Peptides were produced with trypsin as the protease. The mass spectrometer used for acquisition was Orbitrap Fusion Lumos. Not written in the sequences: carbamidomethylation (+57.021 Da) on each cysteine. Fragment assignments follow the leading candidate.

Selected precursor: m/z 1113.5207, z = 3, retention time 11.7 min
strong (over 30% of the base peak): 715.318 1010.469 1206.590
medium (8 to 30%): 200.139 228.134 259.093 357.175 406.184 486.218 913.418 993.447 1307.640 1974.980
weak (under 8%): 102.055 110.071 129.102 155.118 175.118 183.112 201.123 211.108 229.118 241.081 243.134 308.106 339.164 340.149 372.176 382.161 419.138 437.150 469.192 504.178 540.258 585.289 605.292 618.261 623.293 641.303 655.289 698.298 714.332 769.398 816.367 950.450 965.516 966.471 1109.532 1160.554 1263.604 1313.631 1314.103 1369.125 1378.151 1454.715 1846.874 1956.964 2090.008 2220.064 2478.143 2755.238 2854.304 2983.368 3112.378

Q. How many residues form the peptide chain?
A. The peptide is 29 residues long.

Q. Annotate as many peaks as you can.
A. 175.118 y(1); 406.184 y(3); 618.261 y(5); 715.318 y(6); 816.367 y(7); 913.418 y(8); 1010.469 y(9); 1109.532 y(10); 1206.590 y(11); 1307.640 y(12); 1454.715 y(13); 1846.874 y(17); 1974.980 y(18); 2090.008 y(19); 2478.143 y(22); 228.134 b(2); 357.175 b(3); 486.218 b(4); 585.289 b(5); 714.332 b(6); 698.298 y(6)-NH3; 993.447 y(9)-NH3; 1956.964 y(18)-H2O; 1369.125 y(24)-NH3++; 211.108 b(2)-NH3; 339.164 b(3)-H2O; 340.149 b(3)-NH3; 469.192 b(4)-NH3; 200.139 a(2); 201.123 internal EV-CO; 229.118 internal EV; 241.081 internal EE-H2O; 243.134 internal LE; 259.093 internal EE; 308.106 internal FC; 372.176 internal LEE; 419.138 internal EFC-H2O; 437.150 internal EFC; 504.178 internal CVED; 540.258 internal PGTHF; 605.292 internal PPTPPD; 641.303 internal PGTHFT; 102.055 imm. E; 110.071 imm. H

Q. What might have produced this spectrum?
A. NLEEVEFCVEDKPGTHFTPVPPTPPDACR 0.99

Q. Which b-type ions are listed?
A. b2, b3, b4, b5 and b6.

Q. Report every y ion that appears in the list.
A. y1, y3, y5, y6, y7, y8, y9, y10, y11, y12, y13, y17, y18, y19 and y22.

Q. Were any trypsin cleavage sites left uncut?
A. It has none.

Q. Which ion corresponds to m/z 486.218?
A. For m/z 486.218, the assignment is b(4): the first 4 residues (NLEE), charge 1+.